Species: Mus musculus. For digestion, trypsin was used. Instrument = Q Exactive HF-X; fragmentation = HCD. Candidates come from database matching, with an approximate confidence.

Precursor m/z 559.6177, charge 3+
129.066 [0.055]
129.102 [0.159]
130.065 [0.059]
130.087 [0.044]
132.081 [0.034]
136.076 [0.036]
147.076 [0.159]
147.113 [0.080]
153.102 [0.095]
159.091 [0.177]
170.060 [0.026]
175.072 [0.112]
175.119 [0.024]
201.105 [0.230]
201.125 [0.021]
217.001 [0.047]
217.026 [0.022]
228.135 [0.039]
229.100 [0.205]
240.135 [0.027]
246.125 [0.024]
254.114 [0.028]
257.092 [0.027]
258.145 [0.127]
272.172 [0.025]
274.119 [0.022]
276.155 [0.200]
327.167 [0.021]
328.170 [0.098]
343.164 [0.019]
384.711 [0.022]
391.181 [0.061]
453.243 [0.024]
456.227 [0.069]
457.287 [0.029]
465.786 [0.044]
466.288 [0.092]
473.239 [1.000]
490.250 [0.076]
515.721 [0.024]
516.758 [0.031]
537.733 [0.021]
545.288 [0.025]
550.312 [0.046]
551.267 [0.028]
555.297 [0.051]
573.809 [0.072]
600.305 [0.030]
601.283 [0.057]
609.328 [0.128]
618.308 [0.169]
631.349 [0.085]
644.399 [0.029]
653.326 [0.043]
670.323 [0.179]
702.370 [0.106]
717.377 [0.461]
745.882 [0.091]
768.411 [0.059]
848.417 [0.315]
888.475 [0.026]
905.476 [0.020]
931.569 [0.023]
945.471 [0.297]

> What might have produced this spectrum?
WSWAGALHHSSPGRK (99%)

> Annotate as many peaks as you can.
159.091 [immonium W], 129.102 [y1-H2O], 609.328 [y12++], 702.370 [y13++], 745.882 [y14++], 631.349 [y6], 147.113 [y1], 573.809 [y11++], 768.411 [y7], 130.087 [y1-NH3], 457.287 [y4], 545.288 [y10++], 453.243 [y8++], 246.125 [a2], 274.119 [b2], 384.711 [y7++], 905.476 [y8]
Probably co-isolated: SSPMVQVDEK (2+, m/z 560.27): 175.072 [b2], 276.155 [y2], 391.181 [y3], 490.250 [y4], 618.308 [y5], 717.377 [y6], 848.417 [y7], 945.471 [y8]